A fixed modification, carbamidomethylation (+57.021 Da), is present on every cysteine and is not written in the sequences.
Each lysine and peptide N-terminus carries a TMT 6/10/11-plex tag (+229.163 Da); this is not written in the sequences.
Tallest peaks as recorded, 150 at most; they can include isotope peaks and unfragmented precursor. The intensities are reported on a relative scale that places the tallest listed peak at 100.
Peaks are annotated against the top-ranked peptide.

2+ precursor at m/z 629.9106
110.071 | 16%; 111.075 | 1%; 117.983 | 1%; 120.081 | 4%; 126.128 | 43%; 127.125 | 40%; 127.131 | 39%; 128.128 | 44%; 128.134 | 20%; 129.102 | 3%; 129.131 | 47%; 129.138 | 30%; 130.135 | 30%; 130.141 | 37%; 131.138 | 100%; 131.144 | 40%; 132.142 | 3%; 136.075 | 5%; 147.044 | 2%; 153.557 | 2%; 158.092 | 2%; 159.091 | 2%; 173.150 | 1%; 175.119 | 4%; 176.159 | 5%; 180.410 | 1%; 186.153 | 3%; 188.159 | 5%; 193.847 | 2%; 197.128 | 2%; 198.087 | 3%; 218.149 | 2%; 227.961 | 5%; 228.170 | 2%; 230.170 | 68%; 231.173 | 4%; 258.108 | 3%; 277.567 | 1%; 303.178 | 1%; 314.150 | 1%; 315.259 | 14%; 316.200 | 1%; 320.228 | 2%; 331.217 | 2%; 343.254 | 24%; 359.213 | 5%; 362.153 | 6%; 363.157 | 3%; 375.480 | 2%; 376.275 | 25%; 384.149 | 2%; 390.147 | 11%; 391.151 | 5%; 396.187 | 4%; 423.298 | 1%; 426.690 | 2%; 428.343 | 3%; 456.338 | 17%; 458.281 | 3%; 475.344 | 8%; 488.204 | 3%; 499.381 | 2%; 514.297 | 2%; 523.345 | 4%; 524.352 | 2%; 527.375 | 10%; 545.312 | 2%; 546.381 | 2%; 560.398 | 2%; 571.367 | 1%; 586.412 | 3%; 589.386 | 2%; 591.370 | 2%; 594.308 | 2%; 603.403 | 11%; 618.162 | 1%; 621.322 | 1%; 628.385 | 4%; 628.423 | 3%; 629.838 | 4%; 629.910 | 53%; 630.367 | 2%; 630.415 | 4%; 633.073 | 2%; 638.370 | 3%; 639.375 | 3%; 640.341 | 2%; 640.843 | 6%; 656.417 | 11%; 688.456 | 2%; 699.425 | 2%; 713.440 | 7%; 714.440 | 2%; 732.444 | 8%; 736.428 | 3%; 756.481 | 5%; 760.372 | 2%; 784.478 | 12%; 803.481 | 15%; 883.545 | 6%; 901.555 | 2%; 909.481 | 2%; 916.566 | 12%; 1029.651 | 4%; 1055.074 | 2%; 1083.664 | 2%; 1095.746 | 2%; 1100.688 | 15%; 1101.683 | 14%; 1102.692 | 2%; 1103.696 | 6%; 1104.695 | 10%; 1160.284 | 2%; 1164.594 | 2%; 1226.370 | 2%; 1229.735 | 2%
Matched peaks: y1 at 376.275; y2 at 475.344; y3 at 546.381; y4 at 603.403; y5 at 732.444; y6 at 803.481; y7 at 916.566; b1 at 343.254; b2 at 456.338; b3 at 527.375; b4 at 656.417; b5 at 713.440; b6 at 784.478; b7 at 883.545; a1 at 315.259; a2 at 428.343; a3 at 499.381; a4 at 628.423; a6 at 756.481; precursor++ at 629.910; internal AEG at 258.108; intact tag at 230.170; reporter ion at 126.128; reporter ion at 127.125; reporter ion at 127.131; reporter ion at 128.128; reporter ion at 128.134; reporter ion at 129.131; reporter ion at 129.138; reporter ion at 130.135; reporter ion at 130.141; reporter ion at 131.138; reporter ion at 131.144; reporter ion isotope at 132.142; intact tag isotope at 231.173; precursor++ isotope at 630.415; b5 isotope at 714.440
Match: LLAEGAVK (confident)
PTMs: only the fixed ones | Chemical formula: C52[13C]8H105N11[15N]2O15 | Precursor mass error: +0.3 ppm | Explained intensity: 76% | Bonds covered: 7 of 7 | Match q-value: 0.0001 | Species: Drosophila melanogaster | Precursor neutral mass: 1257.807 Da | Order taken from the database: none

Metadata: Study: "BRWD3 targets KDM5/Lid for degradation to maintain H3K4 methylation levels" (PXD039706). The sample analysed here came from Drosophila melanogaster. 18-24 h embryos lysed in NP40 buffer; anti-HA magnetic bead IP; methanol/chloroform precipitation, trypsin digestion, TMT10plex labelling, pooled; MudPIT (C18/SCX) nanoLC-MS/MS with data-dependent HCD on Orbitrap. Sample details: material: embryos; time: 18-24 h after egg laying; extract: anti-HA immunoprecipitation; mixed conditions: BRWD3-HA IP and Oregon-R control IP, 3 replicates each. The peptides come from proteins digested with trypsin. Fragmentation: HCD; instrument: Orbitrap Fusion.